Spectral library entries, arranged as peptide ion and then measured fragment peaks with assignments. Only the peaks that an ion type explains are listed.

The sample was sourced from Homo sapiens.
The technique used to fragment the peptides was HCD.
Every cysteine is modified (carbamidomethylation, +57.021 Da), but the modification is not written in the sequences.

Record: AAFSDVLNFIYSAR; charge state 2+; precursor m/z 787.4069
115.087 / 35 (a2) | 120.081 / 675 (Imm-F)
143.082 / 76 (b2) | 175.119 / 120 (y1)
191.118 / 22 (internal AF-CO) | 207.112 / 30 (internal FS-CO)
217.099 / 19 (internal FS-H2O) | 219.112 / 37 (internal AF)
235.108 / 104 (internal FS) | 246.156 / 62 (y2)
290.150 / 117 (b3) | 302.135 / 73 (internal SDV)
332.124 / 149 (internal FSD-H2O) | 333.189 / 242 (y3)
350.134 / 240 (internal FSD) | 375.203 / 38 (internal LNF)
377.182 / 36 (b4) | 415.220 / 26 (internal SDVL)
474.195 / 136 (b5-H2O) | 479.225 / 38 (y4-NH3)
492.204 / 131 (b5) | 496.251 / 423 (y4)
563.285 / 24 (a6) | 573.272 / 83 (b6-H2O)
591.276 / 97 (b6) | 609.334 / 333 (y5)
686.345 / 29 (b7-H2O) | 704.366 / 30 (b7)
756.404 / 374 (y6) | 853.412 / 60 (y7-NH3)
870.447 / 953 (y7) | 966.503 / 34 (y8-NH3)
983.530 / 999 (y8) | 1082.599 / 284 (y9)
1197.627 / 245 (y10) | 1284.661 / 329 (y11)
Posterior probability: 0.99

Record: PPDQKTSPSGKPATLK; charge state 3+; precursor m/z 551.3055
129.102 / 974 (y1-H2O) | 130.086 / 346 (y1-NH3)
147.112 / 493 (y1) | 169.097 / 107 (internal PA)
185.092 / 184 (internal SP) | 186.123 / 109 (internal GK)
213.086 / 175 (internal PD) | 260.196 / 177 (y2)
270.144 / 302 (internal PAT) | 310.139 / 174 (b3)
341.145 / 306 (internal PDQ) | 361.244 / 114 (y3)
368.684 / 100 (b7-H2O 2+) | 370.207 / 185 (internal PSGK)
377.689 / 136 (b7 2+) | 383.228 / 94 (internal PATL)
417.211 / 92 (b8-H2O 2+) | 438.196 / 152 (b4)
449.770 / 254 (y9 2+) | 469.240 / 215 (internal PDQK)
511.324 / 121 (y5-H2O) | 518.953 / 161 (y15 3+)
529.333 / 999 (y5) | 545.301 / 98 (prec-H2O 3+)
562.290 / 112 (b11 2+) | 566.293 / 245 (b5)
570.289 / 97 (internal PDQKT) | 657.317 / 205 (internal PDQKTS)
671.887 / 93 (y13 2+) | 696.857 / 116 (b14 2+)
714.448 / 257 (y7) | 729.396 / 113 (y14 2+)
736.362 / 148 (b7-H2O) | 754.370 / 172 (b7)
777.926 / 266 (y15 2+) | 801.480 / 318 (y8)
898.534 / 549 (y9) | 985.560 / 148 (y10)
1086.613 / 214 (y11) | 1123.568 / 96 (b11)
Posterior probability: 0.99

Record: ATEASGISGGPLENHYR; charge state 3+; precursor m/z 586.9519
136.075 / 333 (Imm-Y) | 145.097 / 227 (a2)
155.082 / 331 (b2-H2O) | 173.092 / 322 (b2)
175.119 / 208 (y1) | 201.088 / 41 (internal EA)
213.087 / 96 (internal TE-H2O) | 231.098 / 62 (internal TE)
284.123 / 373 (b3-H2O) | 302.134 / 115 (b3)
338.182 / 252 (y2) | 355.161 / 101 (b4-H2O)
464.734 / 322 (y7 2+) | 475.241 / 129 (y3)
493.246 / 328 (y8 2+) | 521.758 / 309 (y9 2+)
565.274 / 999 (y10 2+) | 589.284 / 608 (y4)
650.325 / 315 (y12 2+) | 684.838 / 87 (y13-H2O 2+)
693.840 / 351 (y13 2+) | 718.324 / 452 (y5)
729.353 / 370 (y14 2+) | 831.409 / 129 (y6)
928.462 / 477 (y7) | 985.486 / 240 (y8)
1042.509 / 440 (y9) | 1129.539 / 736 (y10)
Posterior probability: 0.99

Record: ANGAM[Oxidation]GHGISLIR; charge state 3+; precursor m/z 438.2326
110.072 / 162 (Imm-H) | 158.093 / 122 (a2)
167.093 / 22 (internal GH-CO) | 169.061 / 599 (b2-NH3)
172.073 / 31 (internal NG) | 173.129 / 137 (internal IS-CO)
175.120 / 444 (y1) | 186.088 / 515 (b2)
195.089 / 117 (internal GH) | 199.181 / 328 (internal LI-CO)
201.125 / 39 (internal IS) | 225.098 / 31 (b3-H2O)
226.083 / 106 (b3-NH3) | 227.175 / 51 (internal LI)
243.109 / 103 (b3) | 271.177 / 46 (y2-NH3)
288.204 / 176 (y2) | 297.120 / 164 (b4-NH3)
342.124 / 30 (internal M[Oxidation]GH) | 398.243 / 37 (y7 2+)
401.288 / 170 (y3) | 426.758 / 45 (y8 2+)
468.279 / 32 (y9-CH4SO 2+) | 488.321 / 800 (y4)
500.277 / 154 (y9 2+) | 532.305 / 123 (y11-CH4SO 2+)
564.307 / 266 (y11 2+) | 601.405 / 161 (y5)
612.816 / 102 (y12-NH3 2+) | 658.427 / 999 (y6)
795.485 / 170 (y7) | 852.511 / 324 (y8)
Posterior probability: 0.99

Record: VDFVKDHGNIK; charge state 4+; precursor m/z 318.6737
120.081 / 280 (Imm-F) | 129.102 / 605 (y1-H2O)
130.086 / 220 (y1-NH3) | 147.113 / 235 (y1)
172.072 / 35 (internal GN) | 215.102 / 25 (b2)
228.170 / 37 (internal VK) | 235.108 / 999 (internal DF-CO)
244.129 / 30 (internal KD) | 253.093 / 51 (internal DH)
260.197 / 65 (y2) | 263.102 / 138 (internal DF)
284.664 / 65 (y5 2+) | 309.131 / 40 (internal HGN)
310.115 / 37 (internal DHG) | 342.177 / 32 (y6 2+)
353.196 / 84 (y9 3+) | 374.239 / 54 (y3)
381.188 / 26 (internal KDH) | 397.217 / 37 (y7-H2O 2+)
397.709 / 57 (y7-NH3 2+) | 406.224 / 249 (y7 2+)
422.215 / 53 (internal HGNI) | 424.157 / 80 (internal DHGN)
431.260 / 157 (y4) | 446.753 / 45 (y8-H2O 2+)
455.758 / 227 (y8 2+) | 529.292 / 47 (y9 2+)
568.319 / 189 (y5) | 665.337 / 64 (y6-H2O)
683.346 / 272 (y6) | 811.443 / 72 (y7)
Posterior probability: 0.99